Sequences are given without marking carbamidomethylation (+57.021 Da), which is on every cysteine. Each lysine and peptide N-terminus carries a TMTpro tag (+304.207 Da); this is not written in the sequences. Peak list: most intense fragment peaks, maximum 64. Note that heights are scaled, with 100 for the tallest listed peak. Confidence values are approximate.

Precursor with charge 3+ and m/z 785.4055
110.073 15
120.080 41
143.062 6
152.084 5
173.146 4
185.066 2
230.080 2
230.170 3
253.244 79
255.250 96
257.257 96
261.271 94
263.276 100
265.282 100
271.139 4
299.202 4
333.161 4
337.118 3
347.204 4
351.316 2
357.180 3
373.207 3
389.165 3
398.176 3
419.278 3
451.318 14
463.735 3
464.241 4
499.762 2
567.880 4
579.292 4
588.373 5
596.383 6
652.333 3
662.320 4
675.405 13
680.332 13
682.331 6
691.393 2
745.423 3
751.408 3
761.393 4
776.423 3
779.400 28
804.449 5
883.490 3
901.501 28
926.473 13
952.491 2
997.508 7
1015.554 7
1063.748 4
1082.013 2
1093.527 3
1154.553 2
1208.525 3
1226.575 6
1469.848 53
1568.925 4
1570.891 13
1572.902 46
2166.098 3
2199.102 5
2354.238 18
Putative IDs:
#1 NCTVFANDLNPESHK | 99%
Modifications: only the fixed ones | Elemental formula: C89[13C]14H162N24[15N]4O32S | Precursor error: -1.5 ppm | Backbone bonds with an ion: 12 of 14 | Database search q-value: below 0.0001 | From protein: tRNA (guanine(37)-N1)-methyltransferase (Trmt5, A0A8C2QKM2) | Protein positions: 318-332 | Organism: Cricetulus griseus | Measured neutral mass: 2353.195 Da | Order not fixed by the main ion series: N1-C2, N7-D8
Fragment ions:
110.073 15 Imm-H
120.080 41 Imm-F
143.062 6 none
152.084 5 none
173.146 4 none
185.066 2 none
230.080 2 none
230.170 3 none
253.244 79 none
255.250 96 none
257.257 96 none
261.271 94 none
263.276 100 none
265.282 100 none
271.139 4 none
299.202 4 none
333.161 4 none
337.118 3 none
347.204 4 none
351.316 2 none
357.180 3 none
373.207 3 none
389.165 3 none
398.176 3 none
419.278 3 none
451.318 14 y1
463.735 3 none
464.241 4 none
499.762 2 y6-NH3^2
567.880 4 none
579.292 4 b2
588.373 5 y2
596.383 6 none
652.333 3 a3
662.320 4 b3-H2O
675.405 13 y3
680.332 13 b3
682.331 6 none
691.393 2 none
745.423 3 none
751.408 3 a4
761.393 4 b4-H2O
776.423 3 none
779.400 28 b4
804.449 5 y4
883.490 3 y5-H2O
901.501 28 y5
926.473 13 b5
952.491 2 none
997.508 7 b6
1015.554 7 y6
1063.748 4 none
1082.013 2 none
1093.527 3 b7-H2O
1154.553 2 none
1208.525 3 none
1226.575 6 b8
1469.848 53 none
1568.925 4 none
1570.891 13 none
1572.902 46 none
2166.098 3 none
2199.102 5 none
2354.238 18 none

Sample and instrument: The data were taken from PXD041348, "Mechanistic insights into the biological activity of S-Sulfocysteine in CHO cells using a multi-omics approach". This one is from Cricetulus griseus. Cell pellets lysed in RIPA, reduced/alkylated, on-bead trypsin digestion (KingFisher), TMTpro 16plex labeling, mixed, high-pH reversed-phase fractionation; nanoLC on Aurora C18 column with timsTOF Pro in DDA-PASEF positive mode. The sample: run type: fraction series; strain: CHO-K1 GS; material: cells; extract: tryptic peptides, high pH reversed-phase fraction; fraction: fraction 3. Proteins were cut into peptides with trypsin. The measurements were made on timsTOF Pro.